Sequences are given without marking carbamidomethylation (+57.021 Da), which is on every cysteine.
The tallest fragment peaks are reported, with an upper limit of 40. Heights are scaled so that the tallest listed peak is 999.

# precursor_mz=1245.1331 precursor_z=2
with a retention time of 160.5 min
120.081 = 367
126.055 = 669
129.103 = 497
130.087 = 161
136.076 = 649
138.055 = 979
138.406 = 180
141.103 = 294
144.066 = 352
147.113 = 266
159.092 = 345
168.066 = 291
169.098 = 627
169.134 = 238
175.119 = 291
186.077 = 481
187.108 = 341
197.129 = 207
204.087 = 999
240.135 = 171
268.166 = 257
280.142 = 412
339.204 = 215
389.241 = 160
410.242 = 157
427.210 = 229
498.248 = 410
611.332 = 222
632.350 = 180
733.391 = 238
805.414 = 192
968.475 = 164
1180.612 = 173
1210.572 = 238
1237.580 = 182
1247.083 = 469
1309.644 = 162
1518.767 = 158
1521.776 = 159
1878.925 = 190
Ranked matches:
1. AAHFAIGHYAGNVGYNITGWLEK: 99%
PTMs: none; Chemical formula: C116H165N31O31; Monoisotopic mass: 2488.2288 Da; Error: +9.2 ppm; Cleavages seen: 11 of 22; Peptide ends: one end was not made by the enzyme
Annotated peaks: [(120.081, "imm(F)"), (129.103, "y1-18"), (130.087, "y1-17"), (136.076, "imm(Y)"), (147.113, "y1"), (159.092, "imm(W)"), (280.142, "b3"), (389.241, "y3"), (427.210, "b4"), (498.248, "b5"), (611.332, "b6"), (733.391, "y6"), (805.414, "b8"), (968.475, "b9"), (1180.612, "y10"), (1210.572, "b12"), (1309.644, "b13"), (1521.776, "y14"), (1878.925, "y17")]

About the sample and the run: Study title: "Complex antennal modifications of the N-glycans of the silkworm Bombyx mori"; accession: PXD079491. The sample originates from Bombyx mori. Sample details: extract: HILIC glycopeptide enrichment, trypsin in-solution digest. Proteolytic enzyme: trypsin. Tandem mass spectra were obtained on Q Exactive HF by means of HCD fragmentation.